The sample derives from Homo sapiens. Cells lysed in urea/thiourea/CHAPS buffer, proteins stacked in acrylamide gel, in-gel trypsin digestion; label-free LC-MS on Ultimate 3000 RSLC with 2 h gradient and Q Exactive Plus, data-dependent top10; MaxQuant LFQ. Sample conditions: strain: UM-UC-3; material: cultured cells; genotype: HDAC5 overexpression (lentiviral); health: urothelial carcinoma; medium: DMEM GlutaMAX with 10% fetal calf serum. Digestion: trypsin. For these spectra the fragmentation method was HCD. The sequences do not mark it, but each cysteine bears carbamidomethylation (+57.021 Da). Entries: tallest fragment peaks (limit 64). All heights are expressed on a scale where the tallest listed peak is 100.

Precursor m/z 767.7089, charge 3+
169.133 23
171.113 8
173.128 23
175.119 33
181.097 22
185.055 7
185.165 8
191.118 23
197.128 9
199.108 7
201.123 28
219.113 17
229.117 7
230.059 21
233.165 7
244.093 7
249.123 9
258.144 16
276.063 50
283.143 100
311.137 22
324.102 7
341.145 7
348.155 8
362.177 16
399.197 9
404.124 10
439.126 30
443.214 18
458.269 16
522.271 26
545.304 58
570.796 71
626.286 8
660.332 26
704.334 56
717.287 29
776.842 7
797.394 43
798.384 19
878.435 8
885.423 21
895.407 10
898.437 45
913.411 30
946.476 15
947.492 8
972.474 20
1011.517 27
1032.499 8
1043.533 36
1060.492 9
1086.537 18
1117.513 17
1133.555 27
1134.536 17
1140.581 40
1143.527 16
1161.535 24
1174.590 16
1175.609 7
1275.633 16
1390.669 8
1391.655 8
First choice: AAREECPVFTPPGGETLDQVK
Probability correct: 90%
Molecular formula: C99H157N27O34S | Monoisotopic mass: 2300.1107 Da | Matched intensity: 25% | Backbone bonds with an ion: 6 of 20 | Organism: Homo sapiens | Observed mass: 2300.105 Da
Fragment matches:
| m/z | ion |
|---|---|
| 946.476 | y9 |
| 1043.533 | y10 |
| 522.271 | y10^2 |
| 1140.581 | y11 |
| 570.796 | y11^2 |
| 717.287 | b6 |
| 913.411 | b8 |
| 1060.492 | b9 |
| 1161.535 | b10 |
| 895.407 | b8-H2O |
| 1143.527 | b10-H2O |
| 885.423 | a8 |
| 244.093 | int(GGE) |
| 341.145 | int(PGGE) |
Probable second peptide in the scan: FYCDYCDTYLTHDSPSVR, 3+, precursor 766.98. Ions: y1 175.119, b2 311.137, y4 458.269, y5 545.304, y6 660.332, y8 898.437, y9 1011.517, y11 1275.633